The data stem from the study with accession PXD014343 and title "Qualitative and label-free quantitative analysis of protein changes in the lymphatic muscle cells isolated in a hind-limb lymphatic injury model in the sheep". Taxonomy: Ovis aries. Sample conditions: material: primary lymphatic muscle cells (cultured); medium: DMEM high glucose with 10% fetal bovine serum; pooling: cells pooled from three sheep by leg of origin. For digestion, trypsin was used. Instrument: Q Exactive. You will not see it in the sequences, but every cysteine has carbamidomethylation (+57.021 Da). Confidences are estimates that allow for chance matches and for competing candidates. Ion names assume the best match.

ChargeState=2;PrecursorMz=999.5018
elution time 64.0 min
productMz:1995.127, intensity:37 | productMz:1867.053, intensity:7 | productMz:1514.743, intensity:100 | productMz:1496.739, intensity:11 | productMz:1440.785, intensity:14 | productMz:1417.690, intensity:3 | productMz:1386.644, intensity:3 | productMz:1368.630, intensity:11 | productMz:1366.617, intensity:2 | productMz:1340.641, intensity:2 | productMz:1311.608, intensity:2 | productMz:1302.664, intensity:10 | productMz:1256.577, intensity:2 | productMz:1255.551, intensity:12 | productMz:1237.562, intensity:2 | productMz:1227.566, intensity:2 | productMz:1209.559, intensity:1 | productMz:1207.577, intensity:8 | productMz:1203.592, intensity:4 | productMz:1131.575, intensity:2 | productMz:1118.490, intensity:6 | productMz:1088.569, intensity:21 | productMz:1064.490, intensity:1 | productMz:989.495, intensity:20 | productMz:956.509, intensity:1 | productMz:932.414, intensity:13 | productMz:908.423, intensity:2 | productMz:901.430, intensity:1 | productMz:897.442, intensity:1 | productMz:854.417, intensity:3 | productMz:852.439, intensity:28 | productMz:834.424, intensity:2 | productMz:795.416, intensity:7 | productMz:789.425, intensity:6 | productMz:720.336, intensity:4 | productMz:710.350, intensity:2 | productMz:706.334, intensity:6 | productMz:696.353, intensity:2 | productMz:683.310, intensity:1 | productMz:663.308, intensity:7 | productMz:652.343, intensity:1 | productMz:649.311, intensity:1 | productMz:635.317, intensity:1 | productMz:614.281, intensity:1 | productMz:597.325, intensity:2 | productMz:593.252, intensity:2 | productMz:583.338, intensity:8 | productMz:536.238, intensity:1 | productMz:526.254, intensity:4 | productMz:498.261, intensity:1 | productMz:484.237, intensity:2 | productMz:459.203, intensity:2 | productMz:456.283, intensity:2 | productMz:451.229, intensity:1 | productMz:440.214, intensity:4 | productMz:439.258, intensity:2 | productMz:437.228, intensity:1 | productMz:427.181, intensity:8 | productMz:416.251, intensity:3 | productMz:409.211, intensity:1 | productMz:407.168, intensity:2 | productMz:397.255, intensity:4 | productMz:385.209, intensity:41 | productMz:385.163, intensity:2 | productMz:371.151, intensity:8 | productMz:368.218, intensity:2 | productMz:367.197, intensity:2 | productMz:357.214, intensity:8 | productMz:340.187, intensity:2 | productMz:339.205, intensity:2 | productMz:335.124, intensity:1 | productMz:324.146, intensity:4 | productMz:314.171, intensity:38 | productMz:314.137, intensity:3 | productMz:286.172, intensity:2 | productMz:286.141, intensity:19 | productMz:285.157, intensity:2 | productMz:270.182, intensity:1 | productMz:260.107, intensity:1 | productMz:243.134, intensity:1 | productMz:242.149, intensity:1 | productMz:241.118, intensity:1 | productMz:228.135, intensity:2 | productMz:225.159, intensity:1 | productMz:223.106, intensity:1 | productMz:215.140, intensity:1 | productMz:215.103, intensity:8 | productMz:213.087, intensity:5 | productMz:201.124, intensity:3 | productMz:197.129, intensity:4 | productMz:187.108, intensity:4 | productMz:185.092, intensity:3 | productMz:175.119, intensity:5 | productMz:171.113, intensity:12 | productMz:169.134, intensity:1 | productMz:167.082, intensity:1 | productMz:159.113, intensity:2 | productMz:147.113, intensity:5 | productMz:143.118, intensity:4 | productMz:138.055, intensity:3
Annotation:
m/z 147.113: y1 +K
m/z 397.255: y3 +HL
m/z 583.338: y4 +W
m/z 852.439: y7 +GPD
m/z 989.495: y8 +H
m/z 1088.569: y9 +V
m/z 1302.664: y11 +VD
m/z 1417.690: y12 +D
m/z 1514.743: y13 +P
m/z 215.103: b2 +VD
m/z 314.171: b3 +V
m/z 385.209: b4 +A
m/z 696.353: b7 +VPD
m/z 795.416: b8 +V
m/z 1203.592: b12
m/z 834.424: y7-H2O
m/z 1496.739: y13-H2O
m/z 367.197: b4-H2O
m/z 187.108: a2
m/z 286.172: a3
m/z 357.214: a4
m/z 143.118: VA-CO internal
m/z 169.134: VP-CO internal
m/z 171.113: VA internal
m/z 185.092: PD-CO internal
m/z 197.129: VP internal
m/z 213.087: PD internal
m/z 270.182: VAV internal
m/z 286.141: DVA internal
m/z 324.146: WH internal
m/z 407.168: HGPD internal
m/z 427.181: PDVD internal
m/z 437.228: WHL internal
m/z 451.229: VDVH internal
m/z 526.254: PDVDV internal
m/z 649.311: PDWHL internal
m/z 663.308: PDVDVH internal
First choice: VDVAVPDVDVHGPDWHLK 0.90
Molecular formula: C91H136N24O27
Calculated monoisotopic mass: 1997.0007 Da
Precursor neutral mass: 1996.989 Da